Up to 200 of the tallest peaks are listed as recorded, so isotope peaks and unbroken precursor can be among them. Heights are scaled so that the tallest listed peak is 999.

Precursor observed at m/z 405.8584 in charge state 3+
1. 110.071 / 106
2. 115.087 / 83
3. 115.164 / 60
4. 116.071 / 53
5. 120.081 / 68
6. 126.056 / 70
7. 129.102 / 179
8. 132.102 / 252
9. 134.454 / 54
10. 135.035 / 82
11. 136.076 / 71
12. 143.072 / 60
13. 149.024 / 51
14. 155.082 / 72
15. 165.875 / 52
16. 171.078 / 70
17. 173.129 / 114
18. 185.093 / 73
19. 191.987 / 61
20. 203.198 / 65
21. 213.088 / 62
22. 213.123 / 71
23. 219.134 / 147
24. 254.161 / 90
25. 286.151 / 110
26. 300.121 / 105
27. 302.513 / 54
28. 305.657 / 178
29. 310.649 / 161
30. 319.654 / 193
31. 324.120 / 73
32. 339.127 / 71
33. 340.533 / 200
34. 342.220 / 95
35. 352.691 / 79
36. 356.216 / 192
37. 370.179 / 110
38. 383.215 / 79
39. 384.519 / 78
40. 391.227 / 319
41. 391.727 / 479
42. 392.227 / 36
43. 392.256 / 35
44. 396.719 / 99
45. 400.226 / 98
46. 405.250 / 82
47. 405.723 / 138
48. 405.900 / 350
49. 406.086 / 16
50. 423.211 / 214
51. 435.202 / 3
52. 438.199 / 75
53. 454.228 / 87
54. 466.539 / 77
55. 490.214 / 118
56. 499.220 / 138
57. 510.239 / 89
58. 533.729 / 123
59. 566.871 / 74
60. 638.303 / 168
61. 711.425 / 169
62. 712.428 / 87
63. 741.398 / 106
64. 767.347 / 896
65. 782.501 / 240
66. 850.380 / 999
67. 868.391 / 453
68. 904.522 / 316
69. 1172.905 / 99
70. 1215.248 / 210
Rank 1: REHSQETESL
Confidence in the match: very high, 99%
PTMs: none | Chemical formula: C48H78N16O21 | Precursor mass error: +0.5 ppm | Cleavages seen: 8 of 9 | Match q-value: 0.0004 | Protein match: Myomegalin (PDE4DIP, Q5VU43) | Residues: 1923-1932 | Organism: Homo sapiens | Precursor neutral mass: 1214.553 Da
Interpreted peaks:
132.102: y1
219.134: y2
286.151: b2
423.211: b3
510.239: b4
638.303: b5
319.654: b5++
767.347: b6
868.391: b7
499.220: b8++
310.649: b5-H2O++
850.380: b7-H2O
490.214: b8-H2O++
533.729: b9-H2O++
110.071: immonium H

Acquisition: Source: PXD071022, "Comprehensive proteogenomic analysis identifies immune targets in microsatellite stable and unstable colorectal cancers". Sample source (organism): Homo sapiens. Sample conditions: material: primary tumor tissue (colon); clinical group: colorectal adenocarcinoma; extract: HLA class I peptides (W6/32 immunoprecipitation). No digest: the peptides were measured without adding a protease. The experiment used Orbitrap Ascend as its mass spectrometer.